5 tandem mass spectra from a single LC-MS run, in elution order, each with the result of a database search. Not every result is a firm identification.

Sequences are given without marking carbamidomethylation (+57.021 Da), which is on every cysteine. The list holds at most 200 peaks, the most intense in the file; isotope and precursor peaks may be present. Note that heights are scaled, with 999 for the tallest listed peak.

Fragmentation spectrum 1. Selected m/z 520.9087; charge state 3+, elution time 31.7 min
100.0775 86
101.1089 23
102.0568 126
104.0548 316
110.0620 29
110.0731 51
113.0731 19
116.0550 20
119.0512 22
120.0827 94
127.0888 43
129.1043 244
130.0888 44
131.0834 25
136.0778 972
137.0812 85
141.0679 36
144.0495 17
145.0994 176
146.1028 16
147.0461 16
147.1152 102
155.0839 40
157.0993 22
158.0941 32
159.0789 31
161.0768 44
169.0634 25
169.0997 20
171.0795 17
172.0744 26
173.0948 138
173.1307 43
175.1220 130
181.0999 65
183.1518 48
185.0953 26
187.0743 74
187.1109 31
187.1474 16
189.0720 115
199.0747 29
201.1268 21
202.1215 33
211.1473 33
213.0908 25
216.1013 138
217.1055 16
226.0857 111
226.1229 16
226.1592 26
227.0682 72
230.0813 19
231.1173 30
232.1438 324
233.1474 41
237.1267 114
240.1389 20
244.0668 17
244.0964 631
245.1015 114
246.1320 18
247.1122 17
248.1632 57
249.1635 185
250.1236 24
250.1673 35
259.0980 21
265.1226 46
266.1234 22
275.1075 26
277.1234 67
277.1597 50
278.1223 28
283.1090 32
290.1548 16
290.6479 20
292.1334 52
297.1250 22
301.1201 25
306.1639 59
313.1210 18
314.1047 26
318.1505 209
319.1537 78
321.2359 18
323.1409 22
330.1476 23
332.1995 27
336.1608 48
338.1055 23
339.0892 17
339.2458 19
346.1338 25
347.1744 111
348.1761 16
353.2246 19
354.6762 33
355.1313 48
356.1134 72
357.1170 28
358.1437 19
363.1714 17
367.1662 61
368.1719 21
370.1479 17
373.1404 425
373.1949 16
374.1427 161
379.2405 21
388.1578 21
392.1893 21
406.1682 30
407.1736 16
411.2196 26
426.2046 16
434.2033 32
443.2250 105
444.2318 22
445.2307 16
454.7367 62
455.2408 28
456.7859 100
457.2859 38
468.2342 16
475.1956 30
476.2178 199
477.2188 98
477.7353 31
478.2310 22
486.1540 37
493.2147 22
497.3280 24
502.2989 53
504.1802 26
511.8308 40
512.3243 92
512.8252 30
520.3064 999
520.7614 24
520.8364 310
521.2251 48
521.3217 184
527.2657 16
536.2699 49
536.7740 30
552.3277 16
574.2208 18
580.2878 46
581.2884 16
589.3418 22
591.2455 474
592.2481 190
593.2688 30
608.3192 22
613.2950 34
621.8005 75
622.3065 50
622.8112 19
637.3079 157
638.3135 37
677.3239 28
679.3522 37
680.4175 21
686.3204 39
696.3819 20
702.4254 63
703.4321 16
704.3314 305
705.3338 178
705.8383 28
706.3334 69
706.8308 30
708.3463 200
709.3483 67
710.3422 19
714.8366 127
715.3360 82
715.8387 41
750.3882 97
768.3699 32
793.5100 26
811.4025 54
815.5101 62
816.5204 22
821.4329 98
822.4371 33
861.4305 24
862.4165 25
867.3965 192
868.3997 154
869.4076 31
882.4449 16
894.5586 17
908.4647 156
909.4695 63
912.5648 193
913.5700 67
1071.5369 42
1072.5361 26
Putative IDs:
  MGEGNYSLAGHHMR as its M+1 isotope, probability 99%
Peaks accounted for: 102.0568 Imm-E | 104.0548 Imm-M | 110.0731 Imm-H | 136.0778 Imm-Y | 137.0812 Imm-Y isotope | 158.0941 y1-NH3 | 161.0768 a2 | 175.1220 y1 | 189.0720 b2 | 226.0857 int GEG-H2O | 244.0964 int GEG | 245.1015 int GEG isotope | 283.1090 int EGN-H2O | 290.6479 y4^2+ | 301.1201 int EGN | 306.1639 y2 | 354.6762 y6^2+ | 358.1437 int GEGN | 406.1682 int HHM | 407.1736 int HHM isotope | 411.2196 y7^2+ | 443.2250 y3 | 444.2318 y3 isotope | 454.7367 y8^2+ | 455.2408 y8^2+ isotope | 527.2657 y9-H2O^2+ | 536.2699 y9^2+ | 536.7740 y9^2+ isotope | 580.2878 y4 | 581.2884 y4 isotope | 613.2950 y11-NH3^2+ | 621.8005 y11^2+ | 622.3065 y11^2+ isotope | 622.8112 y11^2+ 2nd isotope | 637.3079 y5 | 638.3135 y5 isotope | 677.3239 y12-H2O^2+ | 686.3204 y12^2+ | 708.3463 y6 | 709.3483 y6 isotope | 714.8366 y13^2+ | 715.3360 y13^2+ isotope | 715.8387 y13^2+ 2nd isotope | 821.4329 y7 | 822.4371 y7 isotope | 908.4647 y8 | 909.4695 y8 isotope | 1071.5369 y9 | 1072.5361 y9 isotope

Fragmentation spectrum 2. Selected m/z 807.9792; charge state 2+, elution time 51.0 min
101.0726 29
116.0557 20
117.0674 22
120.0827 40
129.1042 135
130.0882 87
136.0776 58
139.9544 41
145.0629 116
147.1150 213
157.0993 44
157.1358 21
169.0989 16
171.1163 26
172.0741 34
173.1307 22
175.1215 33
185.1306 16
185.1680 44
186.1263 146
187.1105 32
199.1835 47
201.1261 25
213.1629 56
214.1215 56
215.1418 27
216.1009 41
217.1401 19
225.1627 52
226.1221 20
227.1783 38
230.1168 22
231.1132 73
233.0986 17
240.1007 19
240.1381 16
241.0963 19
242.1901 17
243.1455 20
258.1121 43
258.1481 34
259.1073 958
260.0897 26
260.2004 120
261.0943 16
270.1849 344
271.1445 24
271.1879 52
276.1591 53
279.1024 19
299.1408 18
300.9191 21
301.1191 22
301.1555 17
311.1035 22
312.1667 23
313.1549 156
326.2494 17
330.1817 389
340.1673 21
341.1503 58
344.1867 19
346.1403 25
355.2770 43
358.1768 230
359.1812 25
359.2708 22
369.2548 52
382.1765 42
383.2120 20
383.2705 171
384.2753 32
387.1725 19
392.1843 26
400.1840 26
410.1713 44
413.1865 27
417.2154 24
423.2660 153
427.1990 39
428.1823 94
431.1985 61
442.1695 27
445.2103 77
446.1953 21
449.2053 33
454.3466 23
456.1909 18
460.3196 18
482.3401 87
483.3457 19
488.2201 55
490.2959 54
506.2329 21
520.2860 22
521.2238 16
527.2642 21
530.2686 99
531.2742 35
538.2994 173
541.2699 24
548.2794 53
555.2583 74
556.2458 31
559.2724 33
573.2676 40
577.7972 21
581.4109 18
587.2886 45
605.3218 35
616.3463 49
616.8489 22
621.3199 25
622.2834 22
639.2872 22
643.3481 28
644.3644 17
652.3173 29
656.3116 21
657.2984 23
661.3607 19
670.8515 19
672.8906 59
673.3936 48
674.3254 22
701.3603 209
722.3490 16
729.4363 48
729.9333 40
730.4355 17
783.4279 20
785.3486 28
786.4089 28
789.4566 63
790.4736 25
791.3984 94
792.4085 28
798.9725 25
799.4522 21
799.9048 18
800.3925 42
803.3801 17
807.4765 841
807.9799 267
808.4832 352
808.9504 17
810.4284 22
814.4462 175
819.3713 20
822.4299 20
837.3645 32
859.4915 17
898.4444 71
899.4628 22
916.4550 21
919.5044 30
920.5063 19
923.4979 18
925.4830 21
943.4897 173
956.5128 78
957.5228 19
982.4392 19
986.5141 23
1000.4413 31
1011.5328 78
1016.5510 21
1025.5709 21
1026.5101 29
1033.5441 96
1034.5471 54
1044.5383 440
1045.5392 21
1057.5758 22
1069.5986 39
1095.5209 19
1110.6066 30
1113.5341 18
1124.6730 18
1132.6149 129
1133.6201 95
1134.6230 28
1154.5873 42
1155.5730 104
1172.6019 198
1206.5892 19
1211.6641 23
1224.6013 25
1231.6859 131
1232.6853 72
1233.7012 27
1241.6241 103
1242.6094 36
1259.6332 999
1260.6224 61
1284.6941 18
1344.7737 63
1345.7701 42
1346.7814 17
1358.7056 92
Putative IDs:
  GVIIVVNKWDTLEK as its M+1 isotope, probability 99%
Peaks accounted for: 129.1042 a2 | 130.0882 y1-NH3 | 147.1150 y1 | 157.0993 b2 | 242.1901 a3 | 258.1481 y2-H2O | 270.1849 b3 | 271.1879 b3 isotope | 276.1591 y2 | 326.2494 int VII | 344.1867 int TLE | 355.2770 a4 | 383.2705 b4 | 384.2753 b4 isotope | 454.3466 a5 | 482.3401 b5 | 483.3457 b5 isotope | 490.2959 y4 | 581.4109 b6 | 605.3218 y5 | 616.3463 y10^2+ | 616.8489 y10^2+ isotope | 672.8906 y11^2+ | 673.3936 y11^2+ isotope | 729.4363 y12^2+ | 729.9333 y12^2+ isotope | 730.4355 y12^2+ 2nd isotope | 791.3984 y6 | 792.4085 y6 isotope | 807.4765 precursor^2+ | 807.9799 precursor^2+ isotope | 808.4832 precursor^2+ 2nd isotope | 919.5044 y7 | 920.5063 y7 isotope | 1033.5441 y8 | 1034.5471 y8 isotope | 1132.6149 y9 | 1133.6201 y9 isotope | 1134.6230 y9 2nd isotope | 1231.6859 y10 | 1232.6853 y10 isotope | 1344.7737 y11 | 1345.7701 y11 isotope | 1346.7814 y11 2nd isotope

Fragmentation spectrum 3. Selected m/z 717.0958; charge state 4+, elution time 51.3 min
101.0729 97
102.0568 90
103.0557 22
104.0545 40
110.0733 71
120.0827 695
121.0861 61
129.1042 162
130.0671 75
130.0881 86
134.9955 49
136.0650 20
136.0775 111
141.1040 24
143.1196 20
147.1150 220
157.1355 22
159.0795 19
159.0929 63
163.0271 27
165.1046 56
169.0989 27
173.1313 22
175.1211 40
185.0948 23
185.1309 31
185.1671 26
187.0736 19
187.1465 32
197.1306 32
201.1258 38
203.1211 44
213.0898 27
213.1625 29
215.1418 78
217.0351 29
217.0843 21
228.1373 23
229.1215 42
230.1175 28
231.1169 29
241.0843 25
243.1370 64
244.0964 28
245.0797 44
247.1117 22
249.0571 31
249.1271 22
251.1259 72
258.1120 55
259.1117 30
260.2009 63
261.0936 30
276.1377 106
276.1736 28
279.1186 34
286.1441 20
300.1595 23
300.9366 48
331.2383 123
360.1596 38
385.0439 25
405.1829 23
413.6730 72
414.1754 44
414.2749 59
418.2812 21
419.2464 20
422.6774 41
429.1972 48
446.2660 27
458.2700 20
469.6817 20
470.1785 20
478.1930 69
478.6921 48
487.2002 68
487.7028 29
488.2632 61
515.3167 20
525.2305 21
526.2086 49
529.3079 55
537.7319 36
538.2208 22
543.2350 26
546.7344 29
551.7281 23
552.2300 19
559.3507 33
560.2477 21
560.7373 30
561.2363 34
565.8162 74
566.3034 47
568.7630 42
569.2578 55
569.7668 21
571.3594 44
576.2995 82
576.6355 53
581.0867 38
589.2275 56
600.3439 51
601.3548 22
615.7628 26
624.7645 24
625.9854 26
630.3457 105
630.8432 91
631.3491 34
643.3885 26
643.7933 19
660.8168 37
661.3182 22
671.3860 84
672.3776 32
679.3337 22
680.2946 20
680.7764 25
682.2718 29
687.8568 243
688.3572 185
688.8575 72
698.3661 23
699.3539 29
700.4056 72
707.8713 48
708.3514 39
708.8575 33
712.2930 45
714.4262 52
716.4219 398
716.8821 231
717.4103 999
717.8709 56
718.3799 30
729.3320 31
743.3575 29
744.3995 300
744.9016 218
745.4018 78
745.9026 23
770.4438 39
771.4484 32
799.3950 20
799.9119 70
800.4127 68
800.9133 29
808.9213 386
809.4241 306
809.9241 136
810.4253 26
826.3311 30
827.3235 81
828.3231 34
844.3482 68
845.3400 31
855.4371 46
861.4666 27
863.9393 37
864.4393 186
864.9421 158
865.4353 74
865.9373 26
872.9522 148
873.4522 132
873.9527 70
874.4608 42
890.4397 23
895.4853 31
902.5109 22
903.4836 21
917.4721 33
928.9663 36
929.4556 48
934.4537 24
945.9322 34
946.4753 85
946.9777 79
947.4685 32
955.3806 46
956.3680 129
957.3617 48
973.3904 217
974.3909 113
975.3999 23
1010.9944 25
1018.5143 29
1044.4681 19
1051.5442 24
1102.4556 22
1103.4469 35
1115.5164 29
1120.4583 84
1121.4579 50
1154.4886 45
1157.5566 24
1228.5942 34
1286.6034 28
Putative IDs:
  QYHNWDEFQELDETNRAELDAIK as its M+1 isotope, probability 99%
Peaks accounted for: 101.0729 a1 | 102.0568 Imm-E | 110.0733 Imm-H | 120.0827 Imm-F | 121.0861 Imm-F isotope | 129.1042 y1-H2O | 130.0881 y1-NH3 | 136.0775 Imm-Y | 147.1150 y1 | 157.1355 int AI-CO | 159.0795 int DA-CO | 159.0929 Imm-W | 185.1309 int AI | 187.0736 int DA | 201.1258 int LD-CO | 215.1418 int EL-CO | 217.0843 int DE-CO | 229.1215 int LD | 230.1175 int QE-CO | 243.1370 int EL | 245.0797 int DE | 258.1120 int QE | 260.2009 y2 | 276.1377 int FQ | 300.1595 int LDA | 331.2383 y3 | 405.1829 int EFQ | 413.6730 b6-H2O^2+ | 414.1754 b6-H2O^2+ isotope | 422.6774 b6^2+ | 429.1972 b3 | 446.2660 y4 | 458.2700 y8^2+ | 478.1930 b7-H2O^2+ | 478.6921 b7-H2O^2+ isotope | 487.2002 b7^2+ | 487.7028 b7^2+ isotope | 525.2305 b4-H2O | 526.2086 b4-NH3 | 543.2350 b4 | 551.7281 b8-H2O^2+ | 552.2300 b8-H2O^2+ isotope | 559.3507 y5 | 560.7373 b8^2+ | 561.2363 b8^2+ isotope | 565.8162 y10^2+ | 615.7628 b9-H2O^2+ | 624.7645 b9^2+ | 630.3457 y11^2+ | 630.8432 y11^2+ isotope | 631.3491 y11^2+ 2nd isotope | 680.7764 b10-NH3^2+ | 687.8568 y12^2+ | 688.3572 y12^2+ isotope | 688.8575 y12^2+ 2nd isotope | 712.2930 b5-NH3 | 744.3995 y13^2+ | 744.9016 y13^2+ isotope | 745.4018 y13^2+ 2nd isotope | 745.9026 y13^2+ 3rd isotope | 799.9119 y14-H2O^2+ | 800.4127 y14-H2O^2+ isotope | 800.9133 y14-H2O^2+ 2nd isotope | 808.9213 y14^2+ | 809.4241 y14^2+ isotope | 809.9241 y14^2+ 2nd isotope | 810.4253 y14^2+ 3rd isotope | 826.3311 b6-H2O | 827.3235 b6-NH3 | 828.3231 b6-NH3 isotope | 844.3482 b6 | 863.9393 y15-H2O^2+ | 864.4393 y15-NH3^2+ | 864.9421 y15-NH3^2+ isotope | 872.9522 y15^2+ | 873.4522 y15^2+ isotope | 873.9527 y15^2+ 2nd isotope | 874.4608 y15^2+ 3rd isotope | 955.3806 b7-H2O | 956.3680 b7-NH3 | 973.3904 b7 | 974.3909 b7 isotope | 975.3999 b7 2nd isotope | 1044.4681 b16-H2O^2+ | 1102.4556 b8-H2O | 1103.4469 b8-NH3 | 1120.4583 b8 | 1121.4579 b8 isotope

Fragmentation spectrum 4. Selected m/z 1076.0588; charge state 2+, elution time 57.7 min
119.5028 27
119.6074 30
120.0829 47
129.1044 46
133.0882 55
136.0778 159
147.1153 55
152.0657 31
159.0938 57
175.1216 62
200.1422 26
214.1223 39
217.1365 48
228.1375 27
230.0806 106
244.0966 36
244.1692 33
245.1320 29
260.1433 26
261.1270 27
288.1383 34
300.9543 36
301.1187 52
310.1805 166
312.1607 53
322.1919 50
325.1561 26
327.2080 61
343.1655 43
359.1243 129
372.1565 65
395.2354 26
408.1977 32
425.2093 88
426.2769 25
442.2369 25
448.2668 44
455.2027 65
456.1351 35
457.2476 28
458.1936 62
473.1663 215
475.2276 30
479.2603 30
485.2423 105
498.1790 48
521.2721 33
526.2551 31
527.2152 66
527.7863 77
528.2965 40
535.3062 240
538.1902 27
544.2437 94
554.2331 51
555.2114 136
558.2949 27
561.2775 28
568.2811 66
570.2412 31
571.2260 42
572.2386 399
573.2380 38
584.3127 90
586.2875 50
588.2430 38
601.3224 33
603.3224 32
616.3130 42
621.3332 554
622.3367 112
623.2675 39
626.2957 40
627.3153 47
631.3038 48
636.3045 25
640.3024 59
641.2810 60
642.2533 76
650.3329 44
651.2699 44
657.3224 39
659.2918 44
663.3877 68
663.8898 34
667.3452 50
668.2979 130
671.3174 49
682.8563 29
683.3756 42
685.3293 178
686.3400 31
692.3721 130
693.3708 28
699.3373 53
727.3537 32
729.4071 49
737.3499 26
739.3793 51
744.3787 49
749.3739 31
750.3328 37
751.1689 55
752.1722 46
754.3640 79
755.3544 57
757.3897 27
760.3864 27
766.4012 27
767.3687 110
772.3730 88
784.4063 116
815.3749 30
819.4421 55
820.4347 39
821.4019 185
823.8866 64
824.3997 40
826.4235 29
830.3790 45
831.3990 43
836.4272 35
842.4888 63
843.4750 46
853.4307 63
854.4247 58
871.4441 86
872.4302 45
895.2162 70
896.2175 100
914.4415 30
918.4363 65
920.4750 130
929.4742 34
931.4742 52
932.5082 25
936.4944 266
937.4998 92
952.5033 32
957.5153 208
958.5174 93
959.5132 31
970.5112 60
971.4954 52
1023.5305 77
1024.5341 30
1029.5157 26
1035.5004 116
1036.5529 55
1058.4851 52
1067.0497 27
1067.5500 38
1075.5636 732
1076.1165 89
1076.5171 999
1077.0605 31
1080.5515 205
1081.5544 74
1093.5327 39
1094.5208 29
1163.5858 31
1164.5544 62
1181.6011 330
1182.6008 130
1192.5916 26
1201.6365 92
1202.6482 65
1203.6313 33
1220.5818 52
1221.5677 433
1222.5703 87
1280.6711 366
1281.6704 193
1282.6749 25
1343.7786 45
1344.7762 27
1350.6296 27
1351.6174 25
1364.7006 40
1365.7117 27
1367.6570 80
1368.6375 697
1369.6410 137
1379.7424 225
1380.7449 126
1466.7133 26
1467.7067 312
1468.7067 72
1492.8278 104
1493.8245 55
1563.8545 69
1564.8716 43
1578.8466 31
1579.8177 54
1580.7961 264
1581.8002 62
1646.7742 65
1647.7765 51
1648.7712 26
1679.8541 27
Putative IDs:
  WTN[+0.9840]GQALVVTGSPFAPVDYK, probability 95%
Peaks accounted for: 120.0829 Imm-F | 129.1044 y1-H2O | 136.0778 Imm-Y | 147.1153 y1 | 159.0938 Imm-W | 260.1433 a2 | 288.1383 b2 | 301.1187 int N[+0.9840]GQ | 310.1805 y2 | 312.1607 int PVD | 343.1655 int TGSP | 372.1565 int N[+0.9840]GQA | 425.2093 y3 | 475.2276 int PVDY | 570.2412 b5-H2O | 571.2260 b5-NH3 | 603.3224 y5-H2O | 621.3332 y5 | 622.3367 y5 isotope | 641.2810 b6-H2O | 659.2918 b6 | 692.3721 y6 | 693.3708 y6 isotope | 744.3787 a7 | 754.3640 b7-H2O | 755.3544 b7-NH3 | 772.3730 b7 | 853.4307 b8-H2O | 871.4441 b8 | 936.4944 y8 | 937.4998 y8 isotope | 952.5033 b9-H2O | 970.5112 b9 | 1023.5305 y9 | 1024.5341 y9 isotope | 1067.0497 precursor-H2O^2+ | 1067.5500 precursor-H2O^2+ isotope | 1080.5515 y10 | 1081.5544 y10 isotope | 1163.5858 y11-H2O | 1181.6011 y11 | 1182.6008 y11 isotope | 1280.6711 y12 | 1281.6704 y12 isotope | 1282.6749 y12 2nd isotope | 1379.7424 y13 | 1380.7449 y13 isotope | 1492.8278 y14 | 1493.8245 y14 isotope | 1563.8545 y15

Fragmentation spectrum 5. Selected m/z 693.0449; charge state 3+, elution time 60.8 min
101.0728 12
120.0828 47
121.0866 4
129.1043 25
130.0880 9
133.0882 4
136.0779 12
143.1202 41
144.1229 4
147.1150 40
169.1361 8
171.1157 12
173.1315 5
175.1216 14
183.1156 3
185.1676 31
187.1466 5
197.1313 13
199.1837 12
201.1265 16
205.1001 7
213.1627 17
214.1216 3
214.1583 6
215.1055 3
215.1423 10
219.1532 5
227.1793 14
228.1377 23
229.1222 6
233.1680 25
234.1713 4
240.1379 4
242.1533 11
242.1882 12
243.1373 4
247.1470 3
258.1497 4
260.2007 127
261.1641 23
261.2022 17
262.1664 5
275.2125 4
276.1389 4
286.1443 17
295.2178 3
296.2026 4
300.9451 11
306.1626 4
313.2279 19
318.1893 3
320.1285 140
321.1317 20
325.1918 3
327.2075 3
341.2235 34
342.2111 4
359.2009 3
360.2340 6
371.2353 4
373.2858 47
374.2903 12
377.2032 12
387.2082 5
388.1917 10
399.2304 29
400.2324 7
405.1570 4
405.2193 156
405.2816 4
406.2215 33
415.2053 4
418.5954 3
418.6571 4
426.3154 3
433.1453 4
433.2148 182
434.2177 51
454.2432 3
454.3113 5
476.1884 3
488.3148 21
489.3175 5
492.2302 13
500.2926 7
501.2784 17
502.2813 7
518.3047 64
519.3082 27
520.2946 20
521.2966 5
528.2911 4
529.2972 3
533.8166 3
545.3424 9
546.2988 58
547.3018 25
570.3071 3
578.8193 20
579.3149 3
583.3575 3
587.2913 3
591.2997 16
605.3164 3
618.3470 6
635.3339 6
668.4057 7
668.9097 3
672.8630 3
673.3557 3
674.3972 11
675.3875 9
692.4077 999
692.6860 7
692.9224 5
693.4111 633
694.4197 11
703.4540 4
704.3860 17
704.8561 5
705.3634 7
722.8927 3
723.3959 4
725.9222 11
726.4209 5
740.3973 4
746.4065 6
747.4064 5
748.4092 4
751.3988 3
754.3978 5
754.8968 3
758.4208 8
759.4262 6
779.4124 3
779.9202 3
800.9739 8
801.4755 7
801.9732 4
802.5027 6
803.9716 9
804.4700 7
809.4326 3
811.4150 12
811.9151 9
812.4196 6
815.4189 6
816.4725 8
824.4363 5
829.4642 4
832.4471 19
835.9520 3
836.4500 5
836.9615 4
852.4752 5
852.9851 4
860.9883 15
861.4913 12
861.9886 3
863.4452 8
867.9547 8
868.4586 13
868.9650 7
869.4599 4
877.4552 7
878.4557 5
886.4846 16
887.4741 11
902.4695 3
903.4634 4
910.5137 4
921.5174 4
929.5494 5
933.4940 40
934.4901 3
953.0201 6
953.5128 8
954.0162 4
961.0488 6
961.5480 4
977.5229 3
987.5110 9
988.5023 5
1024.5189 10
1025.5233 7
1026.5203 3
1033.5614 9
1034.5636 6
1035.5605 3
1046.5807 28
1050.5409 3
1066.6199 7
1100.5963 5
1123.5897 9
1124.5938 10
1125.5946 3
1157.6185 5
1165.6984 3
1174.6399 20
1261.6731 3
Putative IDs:
  GLGIINVM[+15.9949]DLFGAGSVRPDK as its M+2 isotope, probability 45%
  GLGIIN[+0.9840]VM[+15.9949]DLFGAGSVRPDK as its M+1 isotope, probability 40%
Deamidation and a 13C precursor both add about 1 Da.
Peaks accounted for under the best match: 120.0828 Imm-F | 121.0866 Imm-F isotope | 129.1043 y1-H2O | 130.0880 y1-NH3 | 143.1202 a2 | 144.1229 a2 isotope | 147.1150 y1 | 171.1157 b2 | 228.1377 b3 | 258.1497 y4^2+ | 313.2279 a4 | 341.2235 b4 | 359.2009 y3 | 426.3154 a5 | 454.3113 b5 | 672.8630 y13-CH4SO^2+ | 704.8561 y13^2+ | 705.3634 y13^2+ isotope | 754.3978 y14^2+ | 754.8968 y14^2+ isotope | 758.4208 y7 | 759.4262 y7 isotope | 779.4124 y15-CH4SO^2+ | 779.9202 y15-CH4SO^2+ isotope | 811.4150 y15^2+ | 811.9151 y15^2+ isotope | 812.4196 y15^2+ 2nd isotope | 829.4642 y8 | 867.9547 y16^2+ | 868.4586 y9-H2O | 869.4599 y9-H2O isotope | 886.4846 y9 | 953.0201 y18^2+ | 1033.5614 y10 | 1034.5636 y10 isotope | 1035.5605 y10 2nd isotope | 1261.6731 y12

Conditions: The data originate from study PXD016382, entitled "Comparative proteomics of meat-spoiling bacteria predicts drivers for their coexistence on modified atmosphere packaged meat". Sample conditions: material: bacterial cells; medium: meat simulation medium; time: exponential growth phase. Digested with trypsin. Acquired on Q Exactive HF-X with HCD.